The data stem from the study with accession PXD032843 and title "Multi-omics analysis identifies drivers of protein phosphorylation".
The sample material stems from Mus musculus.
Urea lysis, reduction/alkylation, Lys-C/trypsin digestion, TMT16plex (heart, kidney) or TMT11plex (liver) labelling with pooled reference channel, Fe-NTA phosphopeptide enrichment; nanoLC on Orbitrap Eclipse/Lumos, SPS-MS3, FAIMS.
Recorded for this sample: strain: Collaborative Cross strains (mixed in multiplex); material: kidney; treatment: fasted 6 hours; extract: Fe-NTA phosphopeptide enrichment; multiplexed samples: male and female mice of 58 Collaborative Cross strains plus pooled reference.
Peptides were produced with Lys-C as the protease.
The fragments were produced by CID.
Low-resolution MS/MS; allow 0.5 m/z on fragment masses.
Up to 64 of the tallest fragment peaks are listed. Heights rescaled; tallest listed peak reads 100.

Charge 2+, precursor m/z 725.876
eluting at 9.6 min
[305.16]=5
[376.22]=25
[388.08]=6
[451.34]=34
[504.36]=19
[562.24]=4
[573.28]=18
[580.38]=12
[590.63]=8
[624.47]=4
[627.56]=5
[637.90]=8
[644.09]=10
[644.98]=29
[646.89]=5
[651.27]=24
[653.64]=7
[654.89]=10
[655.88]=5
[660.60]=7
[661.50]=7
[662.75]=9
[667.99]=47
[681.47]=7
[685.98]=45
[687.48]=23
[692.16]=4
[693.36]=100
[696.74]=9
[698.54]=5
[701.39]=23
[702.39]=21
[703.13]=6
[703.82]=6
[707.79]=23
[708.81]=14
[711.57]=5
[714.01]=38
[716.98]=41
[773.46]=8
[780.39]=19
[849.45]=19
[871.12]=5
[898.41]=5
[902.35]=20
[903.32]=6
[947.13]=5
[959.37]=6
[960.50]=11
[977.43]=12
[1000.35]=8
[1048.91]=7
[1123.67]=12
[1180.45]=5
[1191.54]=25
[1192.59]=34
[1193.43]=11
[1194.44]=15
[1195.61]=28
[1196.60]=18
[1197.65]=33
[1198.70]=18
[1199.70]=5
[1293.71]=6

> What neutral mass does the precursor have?
That works out to 1449.737 Da: (m/z − 1.00728) × 2.

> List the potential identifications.
1. [+304.2071]-AQS[+79.9663]EAEK[+304.2071]	high

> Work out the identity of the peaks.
{"b1": 376.22, "y1": 451.34, "b2": 504.36, "y2-H2O": 562.24, "b3-H3PO4": 573.28, "y2": 580.38, "y3": 651.27, "parent-H2O 2+": 716.98, "b5-H3PO4": 773.46, "y4": 780.39, "y5-H3PO4": 849.45, "b6-H3PO4": 902.35, "b6-H3PO4 M+1": 903.32, "y6-H3PO4": 977.43, "b6": 1000.35}

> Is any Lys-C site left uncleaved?
None were missed.

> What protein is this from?
Zinc finger CCCH domain-containing protein 15 (Zc3h15, Q3TIV5), residues 61 to 67 (other genes whose proteins hold it: 1).

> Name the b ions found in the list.
b1, b2 and b6.